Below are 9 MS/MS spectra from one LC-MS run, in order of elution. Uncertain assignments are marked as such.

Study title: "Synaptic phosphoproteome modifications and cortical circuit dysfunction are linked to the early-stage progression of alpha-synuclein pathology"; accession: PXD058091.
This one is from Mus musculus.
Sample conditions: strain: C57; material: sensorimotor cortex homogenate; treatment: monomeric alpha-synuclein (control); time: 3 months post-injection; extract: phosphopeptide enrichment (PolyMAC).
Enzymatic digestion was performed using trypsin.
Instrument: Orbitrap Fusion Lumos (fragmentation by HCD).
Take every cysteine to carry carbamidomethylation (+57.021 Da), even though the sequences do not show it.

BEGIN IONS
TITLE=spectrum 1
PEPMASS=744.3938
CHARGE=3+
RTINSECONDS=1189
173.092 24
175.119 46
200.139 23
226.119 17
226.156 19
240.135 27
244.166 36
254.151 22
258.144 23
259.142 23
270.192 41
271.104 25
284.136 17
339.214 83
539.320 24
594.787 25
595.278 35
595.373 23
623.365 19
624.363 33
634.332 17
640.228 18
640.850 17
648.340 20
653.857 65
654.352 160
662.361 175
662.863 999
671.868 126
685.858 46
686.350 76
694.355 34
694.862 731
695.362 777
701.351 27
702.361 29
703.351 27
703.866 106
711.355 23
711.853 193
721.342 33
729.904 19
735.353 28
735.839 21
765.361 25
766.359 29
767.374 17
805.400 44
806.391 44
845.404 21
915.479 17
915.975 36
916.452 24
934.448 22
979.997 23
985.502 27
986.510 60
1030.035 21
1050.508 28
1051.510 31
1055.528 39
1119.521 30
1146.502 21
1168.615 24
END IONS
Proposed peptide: no peptide assigned

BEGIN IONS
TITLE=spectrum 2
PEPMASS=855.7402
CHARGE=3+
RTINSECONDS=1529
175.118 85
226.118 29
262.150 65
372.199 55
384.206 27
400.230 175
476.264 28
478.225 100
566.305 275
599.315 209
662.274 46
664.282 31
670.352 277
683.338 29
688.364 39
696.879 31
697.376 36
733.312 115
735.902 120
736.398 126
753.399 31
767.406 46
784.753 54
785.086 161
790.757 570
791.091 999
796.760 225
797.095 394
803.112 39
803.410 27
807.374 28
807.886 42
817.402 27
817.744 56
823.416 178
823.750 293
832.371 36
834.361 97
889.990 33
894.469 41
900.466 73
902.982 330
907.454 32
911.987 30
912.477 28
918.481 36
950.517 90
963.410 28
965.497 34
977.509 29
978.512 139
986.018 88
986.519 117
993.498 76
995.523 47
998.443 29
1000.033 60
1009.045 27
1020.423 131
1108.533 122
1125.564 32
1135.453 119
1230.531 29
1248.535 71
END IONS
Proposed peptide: DVEKGFMS(ph)SKHIFALFNTEQR at M+1 [0.35] or DVEKGFMSS(ph)KHIFALFNTEQR at M+1 [0.35]
Ions assigned for the leading candidate:
* 175.118 = y1
* 907.454 = y7
* 978.512 = y8
* 1125.564 = y9
* 688.364 = y11^2
* 807.374 = b7
* 1108.533 = y9-17
* 963.410 = b9-98

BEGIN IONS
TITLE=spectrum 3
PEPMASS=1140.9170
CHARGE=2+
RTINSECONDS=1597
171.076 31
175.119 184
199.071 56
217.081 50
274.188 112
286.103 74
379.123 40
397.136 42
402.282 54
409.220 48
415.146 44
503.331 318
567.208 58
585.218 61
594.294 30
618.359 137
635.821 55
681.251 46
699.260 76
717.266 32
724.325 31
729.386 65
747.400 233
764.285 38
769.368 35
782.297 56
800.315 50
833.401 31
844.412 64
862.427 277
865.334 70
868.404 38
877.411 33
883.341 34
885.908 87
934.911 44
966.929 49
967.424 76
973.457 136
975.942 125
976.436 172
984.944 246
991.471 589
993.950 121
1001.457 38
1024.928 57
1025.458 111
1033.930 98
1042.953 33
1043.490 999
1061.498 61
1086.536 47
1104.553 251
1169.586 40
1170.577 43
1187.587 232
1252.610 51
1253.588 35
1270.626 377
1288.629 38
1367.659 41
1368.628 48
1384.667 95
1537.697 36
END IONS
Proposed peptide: ESS(ph)ES(ph)TNTT(ph)IEDEDTKVR [0.30] or ESS(ph)ESTNT(ph)T(ph)IEDEDTKVR [0.15] or ESS(ph)EST(ph)NTT(ph)IEDEDTKVR [0.15] or ESSES(ph)TNT(ph)T(ph)IEDEDTKVR [0.15]
Ions assigned for the leading candidate:
* 175.119 = y1
* 274.188 = y2
* 402.282 = y3
* 503.331 = y4
* 618.359 = y5
* 747.400 = y6
* 862.427 = y7
* 991.471 = y8
* 1104.553 = y9
* 217.081 = b2
* 729.386 = y6-18
* 844.412 = y7-18
* 973.457 = y8-18
* 1086.536 = y9-18
* 1187.587 = y10-98
* 594.294 = y10-98^2
* 1288.629 = y11-98
* 199.071 = b2-18
* 286.103 = b3-98
* 415.146 = b4-98

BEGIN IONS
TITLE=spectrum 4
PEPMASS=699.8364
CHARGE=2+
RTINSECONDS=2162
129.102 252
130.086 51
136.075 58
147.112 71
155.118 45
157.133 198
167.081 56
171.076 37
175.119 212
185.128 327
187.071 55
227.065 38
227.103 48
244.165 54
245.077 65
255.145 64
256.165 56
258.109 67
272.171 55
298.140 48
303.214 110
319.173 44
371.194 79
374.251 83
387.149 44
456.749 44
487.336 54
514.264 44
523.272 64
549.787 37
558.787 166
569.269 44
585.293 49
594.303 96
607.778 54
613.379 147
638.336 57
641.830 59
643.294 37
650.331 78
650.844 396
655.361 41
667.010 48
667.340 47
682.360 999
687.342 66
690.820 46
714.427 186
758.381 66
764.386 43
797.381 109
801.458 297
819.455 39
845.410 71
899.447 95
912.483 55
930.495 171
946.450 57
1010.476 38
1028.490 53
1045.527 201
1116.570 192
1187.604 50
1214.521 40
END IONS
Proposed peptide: LAADESTGS(ph)IAKR [0.95]
Cleavages seen: 9 of 12
Order taken from the database: S6-S9
Ions assigned:
* 175.119 = y1
* 303.214 = y2
* 374.251 = y3
* 487.336 = y4
* 899.447 = y8
* 1028.490 = y9
* 607.778 = y11^2
* 643.294 = y12^2
* 185.128 = b2
* 256.165 = b3
* 371.194 = b4
* 613.379 = y6-98
* 714.427 = y7-98
* 801.458 = y8-98
* 930.495 = y9-98
* 1010.476 = y9-18
* 1045.527 = y10-98
* 523.272 = y10-98^2
* 1116.570 = y11-98
* 558.787 = y11-98^2
* 1187.604 = y12-98
* 594.303 = y12-98^2
* 157.133 = a2
* 650.844 = parent-98^2
* 690.820 = parent-18^2
* 187.071 = internal AD
* 227.065 = internal DE-18
* 245.077 = internal DE
* 258.109 = internal AAD
* 387.149 = internal AADE

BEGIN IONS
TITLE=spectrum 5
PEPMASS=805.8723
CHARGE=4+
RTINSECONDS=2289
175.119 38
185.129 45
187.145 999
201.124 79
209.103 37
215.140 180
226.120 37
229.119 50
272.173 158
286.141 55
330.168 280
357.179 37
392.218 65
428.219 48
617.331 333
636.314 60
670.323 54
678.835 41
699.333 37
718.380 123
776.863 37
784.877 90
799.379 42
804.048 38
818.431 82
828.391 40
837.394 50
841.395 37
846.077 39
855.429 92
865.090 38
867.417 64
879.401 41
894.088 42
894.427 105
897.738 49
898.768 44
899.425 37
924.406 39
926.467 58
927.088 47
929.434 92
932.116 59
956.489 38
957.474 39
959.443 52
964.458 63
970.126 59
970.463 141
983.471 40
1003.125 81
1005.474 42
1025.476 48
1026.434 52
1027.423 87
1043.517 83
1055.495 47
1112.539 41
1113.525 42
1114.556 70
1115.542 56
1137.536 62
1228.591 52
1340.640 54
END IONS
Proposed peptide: TIDLGAAAHYT(ph)GDKASPDQNASTHTPQSSAK [0.50] or TIDLGAAAHYTGDKAS(ph)PDQNASTHTPQSSAK [0.35] or TIDLGAAAHY(ph)TGDKASPDQNASTHTPQSSAK [0.10]
Protein match: Clathrin interactor 1 (Clint1, Q99KN9)
Ions assigned for the leading candidate:
* 392.218 = y4
* 617.331 = y6
* 718.380 = y7
* 855.429 = y8
* 428.219 = y8^2
* 956.489 = y9
* 1043.517 = y10
* 1114.556 = y11
* 1228.591 = y12
* 678.835 = y13^2
* 784.877 = y15^2
* 828.391 = y16^2
* 964.458 = y28^3
* 215.140 = b2
* 330.168 = b3
* 1025.476 = b30^3
* 201.124 = y2-17
* 670.323 = y13-17^2
* 1005.474 = y20-17^2
* 1055.495 = y21-98^2
* 1340.640 = y27-98^2
* 924.406 = b18-17^2
* 187.145 = a2
* 209.103 = internal AH
* 226.120 = internal PQ
* 229.119 = internal ID
* 286.141 = internal DLG
* 357.179 = internal DLGA

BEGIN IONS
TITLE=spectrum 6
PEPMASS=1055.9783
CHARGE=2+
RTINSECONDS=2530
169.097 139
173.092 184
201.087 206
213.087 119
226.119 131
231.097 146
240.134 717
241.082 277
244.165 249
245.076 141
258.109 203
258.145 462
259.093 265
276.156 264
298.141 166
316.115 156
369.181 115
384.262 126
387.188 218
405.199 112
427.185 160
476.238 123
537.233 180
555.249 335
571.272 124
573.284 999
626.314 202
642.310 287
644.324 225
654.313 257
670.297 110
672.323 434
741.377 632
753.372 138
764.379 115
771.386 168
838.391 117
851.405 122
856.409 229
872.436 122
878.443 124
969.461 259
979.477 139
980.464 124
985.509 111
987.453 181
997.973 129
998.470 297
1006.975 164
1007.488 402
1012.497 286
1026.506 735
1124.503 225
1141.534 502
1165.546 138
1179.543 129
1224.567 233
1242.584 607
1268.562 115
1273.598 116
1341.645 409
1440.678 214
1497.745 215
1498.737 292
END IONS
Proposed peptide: EEEKGVVTN(deam)GLDVS(ph)PAEEK [0.90]
Cleavages seen: 9 of 18
Protein match: Neurofilament medium polypeptide (Nefm, P08553)
Order taken from the database: E3-V6, G10-S14, E18-K19
Ions assigned:
* 276.156 = y2
* 405.199 = y3
* 476.238 = y4
* 573.284 = y5
* 1124.503 = y10
* 259.093 = b2
* 672.323 = b6
* 771.386 = b7
* 872.436 = b8
* 987.453 = b9
* 258.145 = y2-18
* 387.188 = y3-18
* 642.310 = y6-98
* 741.377 = y7-98
* 856.409 = y8-98
* 1026.506 = y10-98
* 1141.534 = y11-98
* 571.272 = y11-98^2
* 1242.584 = y12-98
* 1341.645 = y13-98
* 1497.745 = y15-98
* 241.082 = b2-18
* 555.249 = b5-18
* 654.313 = b6-18
* 753.372 = b7-18
* 969.461 = b9-18
* 1440.678 = b14-98
* 231.097 = a2
* 644.324 = a6
* 1006.975 = parent-98^2
* 169.097 = internal PA
* 173.092 = internal AE-28
* 201.087 = internal AE
* 298.141 = internal PAE
* 384.262 = internal KGVV
* 427.185 = internal PAEE
* 1498.737 = y15-98+i

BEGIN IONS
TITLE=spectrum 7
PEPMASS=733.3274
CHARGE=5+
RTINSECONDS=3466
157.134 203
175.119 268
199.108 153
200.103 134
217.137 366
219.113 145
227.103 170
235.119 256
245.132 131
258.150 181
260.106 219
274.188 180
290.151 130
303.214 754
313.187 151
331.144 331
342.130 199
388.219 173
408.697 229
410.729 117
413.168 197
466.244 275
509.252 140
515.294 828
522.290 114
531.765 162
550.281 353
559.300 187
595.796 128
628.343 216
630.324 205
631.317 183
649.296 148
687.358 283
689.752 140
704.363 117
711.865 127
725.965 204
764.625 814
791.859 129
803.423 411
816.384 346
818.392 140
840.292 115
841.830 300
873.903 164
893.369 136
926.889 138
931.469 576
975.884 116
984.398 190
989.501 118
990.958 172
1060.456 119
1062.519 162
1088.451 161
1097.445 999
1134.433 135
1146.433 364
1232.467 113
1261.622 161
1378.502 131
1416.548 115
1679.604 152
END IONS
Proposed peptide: MLPHAPGVQMQAIP(ox)EDAIPEESGDEDEEDPDKR at M+1 [0.45] or MLPHAPGVQMQAIPEDAIP(ox)EESGDEDEEDPDKR at M+1 [0.45]
Protein match: Histone deacetylase 1 (Hdac1, O09106)
Ions assigned for the leading candidate:
* 175.119 = y1
* 303.214 = y2
* 515.294 = y4
* 258.150 = y4^2
* 630.324 = y5
* 245.132 = b2
* 550.281 = b5
* 704.363 = b7
* 803.423 = b8
* 466.244 = b9^2
* 1062.519 = b10
* 531.765 = b10^2
* 595.796 = b11^2
* 1261.622 = b12
* 631.317 = b12^2
* 217.137 = a2
* 522.290 = a5
* 313.187 = internal QAI
* 331.144 = internal MQA
* 342.130 = internal EDP
* 559.300 = internal PHAPGV

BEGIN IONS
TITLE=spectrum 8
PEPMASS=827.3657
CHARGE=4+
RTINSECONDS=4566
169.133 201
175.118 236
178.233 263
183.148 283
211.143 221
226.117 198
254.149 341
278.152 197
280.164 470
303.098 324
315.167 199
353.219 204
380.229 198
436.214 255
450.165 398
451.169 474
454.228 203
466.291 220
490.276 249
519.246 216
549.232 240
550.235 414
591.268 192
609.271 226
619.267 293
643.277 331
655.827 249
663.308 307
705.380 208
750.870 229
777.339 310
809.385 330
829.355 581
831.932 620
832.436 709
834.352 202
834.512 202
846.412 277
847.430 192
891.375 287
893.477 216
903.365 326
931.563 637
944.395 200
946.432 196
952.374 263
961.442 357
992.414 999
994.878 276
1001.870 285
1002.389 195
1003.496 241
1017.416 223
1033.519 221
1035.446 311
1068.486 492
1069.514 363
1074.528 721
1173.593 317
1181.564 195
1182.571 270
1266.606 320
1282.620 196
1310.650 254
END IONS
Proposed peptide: HFTEQWYPVT(ph)LPTGSGGSGGMGSGGGGGSGGGSGGK at M+1 [0.30] or HFTEQWYPVTLPTGS(ph)GGSGGMGSGGGGGSGGGSGGK at M+1 [0.10] or HFTEQWYPVTLPTGSGGS(ph)GGMGSGGGGGSGGGSGGK at M+1 [0.10] or HFTEQWYPVTLPT(ph)GSGGSGGMGSGGGGGSGGGSGGK at M+1 [0.05]
Ions assigned for the leading candidate:
* 519.246 = y7
* 777.339 = y11
* 891.375 = y13
* 643.277 = b5
* 829.355 = b6
* 992.414 = b7
* 1017.416 = y15-18
* 903.365 = y25-18^2

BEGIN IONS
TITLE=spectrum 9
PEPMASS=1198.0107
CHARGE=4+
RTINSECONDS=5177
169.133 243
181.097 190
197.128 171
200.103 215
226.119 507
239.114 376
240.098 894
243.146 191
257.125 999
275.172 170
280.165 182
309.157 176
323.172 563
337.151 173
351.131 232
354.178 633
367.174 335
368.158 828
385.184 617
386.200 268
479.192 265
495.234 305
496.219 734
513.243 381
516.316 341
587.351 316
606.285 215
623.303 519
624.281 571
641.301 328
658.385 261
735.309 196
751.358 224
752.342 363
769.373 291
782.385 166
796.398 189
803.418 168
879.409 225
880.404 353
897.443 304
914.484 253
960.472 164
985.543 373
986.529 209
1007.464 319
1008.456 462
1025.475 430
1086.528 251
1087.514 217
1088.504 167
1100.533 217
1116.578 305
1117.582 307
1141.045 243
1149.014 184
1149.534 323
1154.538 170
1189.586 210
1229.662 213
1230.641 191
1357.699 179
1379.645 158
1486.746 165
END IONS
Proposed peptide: unassigned